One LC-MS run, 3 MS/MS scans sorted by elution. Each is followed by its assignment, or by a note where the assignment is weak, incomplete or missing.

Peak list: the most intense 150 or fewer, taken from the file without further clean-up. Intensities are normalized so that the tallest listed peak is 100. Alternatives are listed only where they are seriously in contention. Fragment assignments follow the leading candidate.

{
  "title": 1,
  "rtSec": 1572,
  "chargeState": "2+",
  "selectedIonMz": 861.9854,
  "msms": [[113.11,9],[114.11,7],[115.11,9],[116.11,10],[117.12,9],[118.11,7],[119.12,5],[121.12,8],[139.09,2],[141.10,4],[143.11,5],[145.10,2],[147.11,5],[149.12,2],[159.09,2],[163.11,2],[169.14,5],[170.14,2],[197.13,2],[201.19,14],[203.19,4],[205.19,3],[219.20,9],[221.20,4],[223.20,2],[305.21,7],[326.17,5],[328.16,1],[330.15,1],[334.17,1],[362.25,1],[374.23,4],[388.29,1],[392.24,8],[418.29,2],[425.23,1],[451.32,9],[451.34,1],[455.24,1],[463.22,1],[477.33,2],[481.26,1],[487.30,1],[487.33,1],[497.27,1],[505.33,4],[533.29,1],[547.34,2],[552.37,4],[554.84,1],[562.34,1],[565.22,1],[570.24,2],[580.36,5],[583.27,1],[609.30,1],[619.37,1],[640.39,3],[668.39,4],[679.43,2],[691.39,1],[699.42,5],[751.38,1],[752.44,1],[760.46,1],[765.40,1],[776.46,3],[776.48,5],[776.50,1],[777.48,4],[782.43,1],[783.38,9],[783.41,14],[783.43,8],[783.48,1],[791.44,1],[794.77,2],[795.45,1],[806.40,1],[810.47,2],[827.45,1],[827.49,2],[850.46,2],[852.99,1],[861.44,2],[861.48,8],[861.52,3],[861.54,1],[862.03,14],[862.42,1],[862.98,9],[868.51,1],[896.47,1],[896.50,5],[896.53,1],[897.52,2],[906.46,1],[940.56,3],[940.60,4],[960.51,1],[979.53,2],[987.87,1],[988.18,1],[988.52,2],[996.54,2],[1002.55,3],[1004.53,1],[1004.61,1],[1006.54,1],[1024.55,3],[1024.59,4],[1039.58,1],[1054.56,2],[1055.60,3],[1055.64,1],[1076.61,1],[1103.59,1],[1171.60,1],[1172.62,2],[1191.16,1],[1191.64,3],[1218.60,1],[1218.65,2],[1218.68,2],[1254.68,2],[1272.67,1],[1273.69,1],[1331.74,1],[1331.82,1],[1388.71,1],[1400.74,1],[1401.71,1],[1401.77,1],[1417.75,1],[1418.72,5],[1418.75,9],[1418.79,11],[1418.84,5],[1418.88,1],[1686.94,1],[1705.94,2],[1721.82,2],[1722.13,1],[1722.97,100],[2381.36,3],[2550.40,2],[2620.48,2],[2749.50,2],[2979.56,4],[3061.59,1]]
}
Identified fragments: 451.32 (y1 +K[+304.2054]), 552.37 (y2 +T), 699.42 (y3 +F), 827.49 (y4 +Q), 940.56 (y5 +I), 1055.60 (y6 +D), 1218.65 (y7 +Y), 1331.74 (y8 +L), 392.24 (b1 +[+304.2054]-S), 505.33 (b2 +L), 668.39 (b3 +Y), 783.41 (b4 +D), 896.50 (b5 +I), 1024.55 (b6 +Q), 1171.60 (b7 +F), 1272.67 (b8 +T), 810.47 (y4-NH3), 487.30 (b2-H2O), 765.40 (b4-H2O), 1006.54 (b6-H2O), 1254.68 (b8-H2O), 477.33 (a2), 640.39 (a3), 852.99 (p-H2O^2), 1722.97 (p), 305.21 (intact tag), 113.11 (reporter ion), 114.11 (reporter ion), 115.11 (reporter ion), 116.11 (reporter ion), 117.12 (reporter ion), 118.11 (reporter ion), 119.12 (reporter ion)
Peptide candidates:
1. [+304.2054]-SLYDIQFTK[+304.2054] 65%
2. [+304.2054]-SLYDLQFTK[+304.2054] 35%
Leucine and isoleucine cannot be told apart here.

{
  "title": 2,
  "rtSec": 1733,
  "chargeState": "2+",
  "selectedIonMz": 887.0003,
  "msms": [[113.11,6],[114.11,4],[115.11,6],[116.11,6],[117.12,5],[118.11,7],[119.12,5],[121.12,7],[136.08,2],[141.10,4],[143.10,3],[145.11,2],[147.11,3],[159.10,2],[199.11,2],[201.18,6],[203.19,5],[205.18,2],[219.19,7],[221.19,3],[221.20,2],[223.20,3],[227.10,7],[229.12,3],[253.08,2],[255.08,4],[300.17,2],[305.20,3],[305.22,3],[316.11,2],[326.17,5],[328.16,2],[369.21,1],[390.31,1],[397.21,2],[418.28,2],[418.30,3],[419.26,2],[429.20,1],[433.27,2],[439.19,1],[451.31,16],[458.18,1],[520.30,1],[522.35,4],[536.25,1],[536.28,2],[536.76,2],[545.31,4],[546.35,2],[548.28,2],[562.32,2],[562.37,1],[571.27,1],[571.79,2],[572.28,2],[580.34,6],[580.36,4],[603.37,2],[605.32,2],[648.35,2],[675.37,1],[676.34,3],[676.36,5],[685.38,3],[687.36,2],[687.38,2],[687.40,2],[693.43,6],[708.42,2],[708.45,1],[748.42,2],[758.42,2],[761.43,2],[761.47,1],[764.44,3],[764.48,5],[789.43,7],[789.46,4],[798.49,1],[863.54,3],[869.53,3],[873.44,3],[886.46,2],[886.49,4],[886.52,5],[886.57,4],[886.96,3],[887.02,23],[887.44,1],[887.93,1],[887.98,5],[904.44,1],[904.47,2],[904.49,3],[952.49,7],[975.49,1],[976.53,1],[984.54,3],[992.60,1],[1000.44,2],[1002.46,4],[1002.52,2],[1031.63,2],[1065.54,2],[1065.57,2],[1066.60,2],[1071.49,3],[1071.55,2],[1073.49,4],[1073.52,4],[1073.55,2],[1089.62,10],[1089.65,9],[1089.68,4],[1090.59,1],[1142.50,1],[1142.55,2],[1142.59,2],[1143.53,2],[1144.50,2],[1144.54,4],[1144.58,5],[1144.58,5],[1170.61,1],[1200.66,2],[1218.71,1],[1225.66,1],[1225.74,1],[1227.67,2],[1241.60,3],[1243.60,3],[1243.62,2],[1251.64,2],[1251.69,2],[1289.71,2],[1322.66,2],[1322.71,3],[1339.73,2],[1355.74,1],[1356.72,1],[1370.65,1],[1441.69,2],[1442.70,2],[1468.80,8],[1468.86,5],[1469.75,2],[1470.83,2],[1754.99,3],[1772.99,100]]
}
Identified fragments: 451.31 (y1 +K[+304.2054]), 522.35 (y2 +A), 708.42 (y3 +W), 419.26 (b2 +[+304.2054]-GG), 605.32 (b4 +EG), 676.36 (b5 +A), 789.43 (b6 +I), 952.49 (b7 +Y), 1065.57 (b8 +L), 1251.69 (b9 +W), 1322.71 (b10 +A), 520.30 (a3), 136.08 (imm Y), 113.11 (reporter ion), 114.11 (reporter ion), 115.11 (reporter ion), 116.11 (reporter ion), 117.12 (reporter ion), 118.11 (reporter ion), 119.12 (reporter ion), 121.12 (reporter ion)
Peptide candidates:
1. [+304.2054]-GGEGAIYLWAK[+304.2054] 90%
Error: -12.5 ppm
Cleavages seen: 8 of 10

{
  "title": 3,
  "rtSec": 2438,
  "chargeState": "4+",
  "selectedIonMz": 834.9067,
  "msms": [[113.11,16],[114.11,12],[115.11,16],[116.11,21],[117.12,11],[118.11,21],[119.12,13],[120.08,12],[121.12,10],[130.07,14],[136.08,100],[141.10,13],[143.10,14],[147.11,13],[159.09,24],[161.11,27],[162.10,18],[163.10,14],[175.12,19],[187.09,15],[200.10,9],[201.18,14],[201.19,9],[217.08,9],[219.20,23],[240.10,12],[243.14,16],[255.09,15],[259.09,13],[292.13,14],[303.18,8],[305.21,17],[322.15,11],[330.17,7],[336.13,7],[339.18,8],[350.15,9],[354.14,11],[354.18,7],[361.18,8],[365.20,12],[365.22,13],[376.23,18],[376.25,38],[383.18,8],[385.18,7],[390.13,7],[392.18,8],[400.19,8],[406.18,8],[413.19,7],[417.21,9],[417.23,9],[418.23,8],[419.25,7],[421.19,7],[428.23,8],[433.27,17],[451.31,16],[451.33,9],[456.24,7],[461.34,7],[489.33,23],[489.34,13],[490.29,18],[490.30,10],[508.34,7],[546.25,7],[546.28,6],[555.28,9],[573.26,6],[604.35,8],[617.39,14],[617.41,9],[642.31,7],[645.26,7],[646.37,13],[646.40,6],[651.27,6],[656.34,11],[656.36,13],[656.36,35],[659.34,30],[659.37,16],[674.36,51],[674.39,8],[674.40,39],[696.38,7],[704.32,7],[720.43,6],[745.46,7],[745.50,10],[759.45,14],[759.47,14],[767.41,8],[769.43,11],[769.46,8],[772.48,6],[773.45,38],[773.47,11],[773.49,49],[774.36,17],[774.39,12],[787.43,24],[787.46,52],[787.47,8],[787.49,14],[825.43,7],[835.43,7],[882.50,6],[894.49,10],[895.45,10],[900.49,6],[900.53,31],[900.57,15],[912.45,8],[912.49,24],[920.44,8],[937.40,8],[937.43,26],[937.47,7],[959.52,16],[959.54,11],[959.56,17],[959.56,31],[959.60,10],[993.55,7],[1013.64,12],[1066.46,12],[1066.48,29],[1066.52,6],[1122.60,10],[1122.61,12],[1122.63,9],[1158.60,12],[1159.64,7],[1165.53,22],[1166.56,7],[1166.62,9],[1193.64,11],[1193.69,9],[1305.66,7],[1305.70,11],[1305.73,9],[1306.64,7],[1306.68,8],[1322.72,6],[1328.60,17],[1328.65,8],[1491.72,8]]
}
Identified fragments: 303.18 (y2 +QR), 546.25 (y4 +EN), 659.34 (y5 +L), 330.17 (y5^2), 774.36 (y6 +D), 937.43 (y7 +Y), 1066.48 (y8 +E), 1165.53 (y9 +V), 1328.60 (y10 +Y), 376.25 (b1 +[+304.2054]-A), 433.27 (b2 +G), 490.29 (b3 +G), 674.39 (b5 +PS), 787.46 (b6 +I), 900.53 (b7 +I), 1013.64 (b8 +L), 400.19 (y3-NH3), 642.31 (y5-NH3), 656.36 (b5-H2O), 769.46 (b6-H2O), 385.18 (internal-QQQ), 392.18 (internal-YVE), 136.08 (imm Y), 305.21 (intact tag), 113.11 (reporter ion), 114.11 (reporter ion), 115.11 (reporter ion), 116.11 (reporter ion), 117.12 (reporter ion), 118.11 (reporter ion), 119.12 (reporter ion)
Peptide candidates:
1. [+304.2054]-AGGPSIILGNYQQQNYYVEYDLENQR 99%
Error: -11.6 ppm
Cleavages seen: 15 of 25

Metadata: The material is from Arachis hypogaea. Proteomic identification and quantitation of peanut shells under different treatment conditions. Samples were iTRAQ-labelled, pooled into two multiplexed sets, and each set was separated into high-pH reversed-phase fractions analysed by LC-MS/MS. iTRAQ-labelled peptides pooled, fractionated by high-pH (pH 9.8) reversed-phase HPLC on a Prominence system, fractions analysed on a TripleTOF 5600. Protein digestion was performed with trypsin. Acquisition instrument: TripleTOF 5600.